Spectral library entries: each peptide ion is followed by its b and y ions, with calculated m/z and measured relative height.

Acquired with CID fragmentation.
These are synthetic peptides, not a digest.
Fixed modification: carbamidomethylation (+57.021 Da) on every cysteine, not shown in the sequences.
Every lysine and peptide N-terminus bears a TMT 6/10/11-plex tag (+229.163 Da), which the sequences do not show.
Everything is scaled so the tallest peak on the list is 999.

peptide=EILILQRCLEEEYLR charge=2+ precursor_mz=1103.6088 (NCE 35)
[
• 359.213   143 = b1
• 451.266   214 = y3
• 472.297   214 = b2
• 580.309   357 = y4
• 585.381   357 = b3
• 698.465   357 = b4
• 709.352   571 = y5
• 749.437   71 = b10(2+)
• 811.549   214 = b5
• 813.958   143 = b11(2+)
• 838.394   71 = y6
• 867.964   71 = y13(2+)
• 878.479   500 = b12(2+)
• 924.506   999 = y14(2+)
• 939.608   214 = b6
• 951.478   285 = y7
• 960.011   500 = b13(2+)
• 1016.553   357 = b14(2+)
• 1095.709   143 = b7
• 1111.509   143 = y8
• 1255.739   214 = b8
• 1497.866   856 = b10
• 1626.909   500 = b11
• 1755.951   428 = b12
]

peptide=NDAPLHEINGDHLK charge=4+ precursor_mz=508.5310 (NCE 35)
[
• 247.820   40 = y4(3+)
• 266.827   20 = y5(3+)
• 344.213   10 = b1
• 376.276   390 = y1
• 399.737   30 = y5(2+)
• 431.237   370 = y9(3+)
• 439.240   210 = b6(2+)
• 456.759   70 = y6(2+)
• 459.240   519 = b2
• 489.360   250 = y2
• 501.282   50 = y11(3+)
• 513.301   70 = y7(2+)
• 514.921   150 = b12(3+)
• 524.961   999 = y12(3+)
• 530.277   190 = b3
• 552.616   70 = b13(3+)
• 560.303   70 = b8(2+)
• 563.304   20 = y13(3+)
• 577.822   320 = y8(2+)
• 617.325   40 = b9(2+)
• 626.419   50 = y3
• 627.330   40 = b4
• 646.351   310 = y9(2+)
• 703.349   380 = b11(2+)
• 740.414   250 = b5
• 741.446   100 = y4
• 751.420   30 = y11(2+)
• 771.879   70 = b12(2+)
• 877.473   10 = b6
]

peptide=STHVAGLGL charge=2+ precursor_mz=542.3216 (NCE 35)
[
• 189.123   20 = y2
• 302.207   20 = y3
• 327.692   90 = b4(2+)
• 359.229   20 = y4
• 363.211   130 = b5(2+)
• 391.722   999 = b6(2+)
• 418.250   10 = b2
• 430.266   60 = y5
• 448.264   529 = b7(2+)
• 476.774   699 = b8(2+)
• 529.334   20 = y6
• 555.309   100 = b3
• 654.377   160 = b4
• 725.414   130 = b5
• 782.436   50 = b6
]

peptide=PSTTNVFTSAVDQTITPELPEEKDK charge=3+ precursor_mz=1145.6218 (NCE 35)
[
• 376.276   160 = y1
• 414.255   20 = b2
• 424.784   30 = y3(2+)
• 489.305   50 = y4(2+)
• 491.303   20 = y2
• 515.303   40 = b3
• 553.827   10 = y5(2+)
• 602.353   210 = y6(2+)
• 616.350   40 = b4
• 658.895   120 = y7(2+)
• 723.416   20 = y8(2+)
• 730.393   160 = b5
• 771.943   619 = y9(2+)
• 822.466   270 = y10(2+)
• 829.462   410 = b6
• 848.561   60 = y3
• 879.008   100 = y11(2+)
• 929.532   80 = y12(2+)
• 976.530   290 = b7
• 977.603   90 = y4
• 993.562   210 = y13(2+)
• 1051.075   90 = y14(2+)
• 1077.578   220 = b8
• 1100.609   60 = y15(2+)
• 1106.646   60 = y5
• 1136.128   40 = y16(2+)
• 1164.610   100 = b9
• 1179.644   40 = y17(2+)
• 1203.698   609 = y6
• 1230.168   60 = y18(2+)
• 1235.647   160 = b10
• 1303.702   80 = y19(2+)
• 1316.783   120 = y7
• 1334.715   350 = b11
• 1353.236   30 = y20(2+)
• 1410.258   20 = y21(2+)
• 1445.825   50 = y8
• 1449.742   420 = b12
• 1460.781   40 = y22(2+)
• 1472.781   50 = b23(2+)
• 1530.295   450 = b24(2+)
• 1542.878   999 = y9
• 1577.801   80 = b13
• 1643.926   330 = y10
• 1678.849   60 = b14
• 1757.010   80 = y11
• 1791.933   110 = b15
• 1858.057   30 = y12
• 1892.980   170 = b16
• 1986.116   10 = y13
]

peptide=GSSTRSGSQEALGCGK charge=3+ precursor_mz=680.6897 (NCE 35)
[
• 297.168   25 = y3(2+)
• 359.706   49 = b5(2+)
• 374.224   12 = b2
• 376.276   173 = y1
• 382.220   12 = y5(2+)
• 403.222   37 = b6(2+)
• 417.739   12 = y6(2+)
• 431.733   25 = b7(2+)
• 433.297   247 = y2
• 461.256   49 = b3
• 475.249   86 = b8(2+)
• 482.260   12 = y7(2+)
• 539.278   111 = b9(2+)
• 546.289   62 = y8(2+)
• 562.303   86 = b4
• 589.805   296 = y9(2+)
• 593.328   296 = y3
• 603.799   938 = b10(2+)
• 618.316   86 = y10(2+)
• 639.318   518 = b11(2+)
• 650.349   999 = y4
• 661.832   987 = y11(2+)
• 695.860   173 = b12(2+)
• 718.405   37 = b5
• 724.371   197 = b13(2+)
• 739.883   49 = y12(2+)
• 763.433   271 = y5
• 790.407   136 = y13(2+)
• 804.386   123 = b14(2+)
• 805.437   74 = b6
• 832.897   99 = b15(2+)
• 834.471   382 = y6
• 862.458   37 = b7
• 877.439   111 = y15(2+)
• 949.490   37 = b8
• 963.513   62 = y7
• 1077.549   25 = b9
• 1091.572   25 = y8
• 1206.591   86 = b10
• 1235.625   25 = y10
• 1277.628   25 = b11
• 1322.657   37 = y11
• 1390.712   25 = b12
]

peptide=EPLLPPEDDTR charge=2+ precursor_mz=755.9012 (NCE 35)
[
• 276.167   589 = y2
• 359.213   450 = b1
• 366.662   10 = y6(2+)
• 391.194   90 = y3
• 456.266   20 = b2
• 506.221   80 = y4
• 569.350   290 = b3
• 635.263   20 = y5
• 682.434   999 = b4
• 732.316   50 = y6
• 779.486   30 = b5
• 829.369   749 = y7
• 942.453   70 = y8
• 1005.582   80 = b7
• 1055.537   50 = y9
• 1120.609   120 = b8
• 1152.589   819 = y10
• 1235.636   549 = b9
• 1336.683   20 = b10
]

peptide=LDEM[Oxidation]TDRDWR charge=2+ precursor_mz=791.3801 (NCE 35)
[
• 343.254   30 = b1
• 361.198   999 = y2
• 458.281   220 = b2
• 476.225   50 = y3
• 553.771   20 = b7(2+)
• 562.743   50 = y8(2+)
• 587.324   40 = b3
• 611.285   10 = b8(2+)
• 632.326   160 = y4
• 704.324   20 = b9(2+)
• 747.353   20 = y5
• 950.434   170 = b6
• 995.436   20 = y7
• 1106.535   50 = b7
• 1124.479   90 = y8
• 1221.562   829 = b8
• 1407.641   20 = b9
]

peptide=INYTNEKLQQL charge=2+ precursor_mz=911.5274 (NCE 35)
[
• 343.254   90 = b1
• 429.784   20 = y5(2+)
• 457.297   110 = b2
• 620.361   80 = b3
• 661.379   330 = b7(2+)
• 717.922   220 = b8(2+)
• 721.408   70 = b4
• 781.951   889 = b9(2+)
• 835.451   70 = b5
• 845.980   999 = b10(2+)
• 858.561   170 = y5
• 964.494   170 = b6
• 987.604   70 = y6
• 1101.646   90 = y7
• 1202.694   130 = y8
• 1321.752   50 = b7
• 1365.758   70 = y9
• 1434.836   50 = b8
• 1479.800   190 = y10
• 1562.894   20 = b9
]

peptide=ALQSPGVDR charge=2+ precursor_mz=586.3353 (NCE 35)
[
• 175.119   250 = y1
• 272.148   10 = y5(2+)
• 290.146   20 = y2
• 301.207   340 = b1
• 414.291   330 = b2
• 446.236   30 = y4
• 542.350   549 = b3
• 543.289   460 = y5
• 629.382   679 = b4
• 630.321   470 = y6
• 726.435   20 = b5
• 758.379   210 = y7
• 783.456   190 = b6
• 871.463   400 = y8
• 882.525   250 = b7
• 997.552   999 = b8
]

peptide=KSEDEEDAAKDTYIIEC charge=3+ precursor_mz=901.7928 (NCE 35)
[
• 308.091   45 = y2
• 402.255   15 = b3(2+)
• 421.175   45 = y3
• 459.768   209 = b4(2+)
• 524.290   45 = b5(2+)
• 534.259   30 = y4
• 587.428   30 = b1
• 588.811   75 = b6(2+)
• 635.831   179 = y8(2+)
• 646.325   507 = b7(2+)
• 671.350   30 = y9(2+)
• 681.843   75 = b8(2+)
• 697.323   30 = y5
• 717.362   89 = b9(2+)
• 764.382   15 = y11(2+)
• 798.370   45 = y6
• 803.503   30 = b3
• 893.424   45 = y13(2+)
• 918.530   75 = b4
• 953.504   388 = b11(2+)
• 1004.028   119 = b12(2+)
• 1015.459   45 = y15(2+)
• 1085.560   433 = b13(2+)
• 1142.102   999 = b14(2+)
• 1176.615   15 = b6
• 1198.644   880 = b15(2+)
• 1263.165   507 = b16(2+)
• 1270.655   45 = y8
• 1291.642   89 = b7
• 1341.692   30 = y9
• 1362.679   15 = b8
• 1412.729   149 = y10
• 1785.841   30 = y13
]

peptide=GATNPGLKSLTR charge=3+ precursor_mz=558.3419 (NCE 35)
[
• 175.119   182 = y1
• 276.167   45 = y2
• 287.192   91 = b1
• 358.229   136 = b2
• 389.251   45 = y3
• 417.274   182 = y5(2+)
• 459.276   227 = b3
• 473.816   182 = y6(2+)
• 476.283   182 = y4
• 502.327   45 = y7(2+)
• 550.853   272 = y8(2+)
• 573.319   999 = b4
• 599.371   954 = b8(2+)
• 607.875   136 = y9(2+)
• 642.887   363 = b9(2+)
• 658.398   182 = y10(2+)
• 693.917   182 = y11(2+)
• 699.429   454 = b10(2+)
• 727.394   500 = b6
• 749.953   908 = b11(2+)
• 833.541   91 = y5
• 840.478   45 = b7
• 946.625   45 = y6
• 1100.699   91 = y8
]

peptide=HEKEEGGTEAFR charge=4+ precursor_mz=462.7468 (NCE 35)
[
• 175.119   108 = y1
• 248.639   189 = b2(2+)
• 285.181   81 = b3(3+)
• 312.161   81 = y5(2+)
• 322.187   135 = y2
• 328.196   324 = b4(3+)
• 340.672   27 = y6(2+)
• 367.229   81 = b1
• 371.210   999 = b5(3+)
• 390.217   270 = b6(3+)
• 393.224   324 = y3
• 409.224   351 = b7(3+)
• 427.268   513 = b3(2+)
• 433.704   135 = y8(2+)
• 442.907   297 = b8(3+)
• 451.572   324 = y10(3+)
• 485.921   189 = b9(3+)
• 491.790   216 = b4(2+)
• 509.600   108 = b10(3+)
• 522.267   270 = y4
• 556.311   297 = b5(2+)
• 558.623   108 = b11(3+)
• 584.822   135 = b6(2+)
• 613.333   189 = b7(2+)
• 623.315   81 = y5
• 663.856   135 = b8(2+)
• 680.336   27 = y6
• 728.378   27 = b9(2+)
• 737.358   81 = y7
]

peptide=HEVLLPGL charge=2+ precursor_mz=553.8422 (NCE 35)
[
• 286.176   599 = y3
• 354.716   20 = b4(2+)
• 399.260   50 = y4
• 411.258   40 = b5(2+)
• 459.784   40 = b6(2+)
• 488.295   60 = b7(2+)
• 595.340   20 = b3
• 708.424   60 = b4
• 821.508   999 = b5
]